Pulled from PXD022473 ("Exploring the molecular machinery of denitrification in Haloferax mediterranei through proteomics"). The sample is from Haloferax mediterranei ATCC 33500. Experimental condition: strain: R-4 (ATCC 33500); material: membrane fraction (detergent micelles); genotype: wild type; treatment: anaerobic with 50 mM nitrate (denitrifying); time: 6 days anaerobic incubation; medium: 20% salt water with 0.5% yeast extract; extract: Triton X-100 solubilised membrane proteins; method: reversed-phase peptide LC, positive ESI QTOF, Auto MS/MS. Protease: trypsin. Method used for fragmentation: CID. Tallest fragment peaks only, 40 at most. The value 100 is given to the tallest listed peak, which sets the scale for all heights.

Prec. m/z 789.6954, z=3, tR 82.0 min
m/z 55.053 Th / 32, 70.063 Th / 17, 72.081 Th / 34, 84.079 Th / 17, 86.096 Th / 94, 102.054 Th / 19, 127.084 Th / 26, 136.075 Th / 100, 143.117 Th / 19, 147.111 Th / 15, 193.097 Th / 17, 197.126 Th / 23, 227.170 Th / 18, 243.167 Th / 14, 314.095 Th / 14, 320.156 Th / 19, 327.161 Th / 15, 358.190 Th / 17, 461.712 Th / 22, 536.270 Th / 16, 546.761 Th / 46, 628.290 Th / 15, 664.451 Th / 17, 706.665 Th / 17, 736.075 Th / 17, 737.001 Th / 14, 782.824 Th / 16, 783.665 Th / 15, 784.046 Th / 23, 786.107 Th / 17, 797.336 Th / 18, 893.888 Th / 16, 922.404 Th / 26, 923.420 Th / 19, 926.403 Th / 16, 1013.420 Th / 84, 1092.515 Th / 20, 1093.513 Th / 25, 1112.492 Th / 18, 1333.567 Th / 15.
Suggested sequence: VPADTPPDEIGYVSEDDFSWK, probability 90%
Monoisotopic mass: 2366.0590 Da
Precursor error: +2.3 ppm
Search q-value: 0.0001
Protein: 4Fe-4S dicluster domain-containing protein (hdrD, I3R150)
Organism: Haloferax mediterranei
Observed mass: 2366.064 Da
Order taken from the database: V1-P2, A3-P6, P7-E9, I10-G11, D16-W20
What each peak is: 147.111 = y1; 797.336 = y6; 926.403 = y7; 1013.420 = y8; 1112.492 = y9; 893.888 = y15^2; 197.126 = b2; 922.404 = b9; 1092.515 = b11; 320.156 = internal GYV; 70.063 = imm(P); 72.081 = imm(V); 84.079 = imm(K-NH3); 86.096 = imm(L/I); 102.054 = imm(E); 136.075 = imm(Y); 1093.513 = b11 13C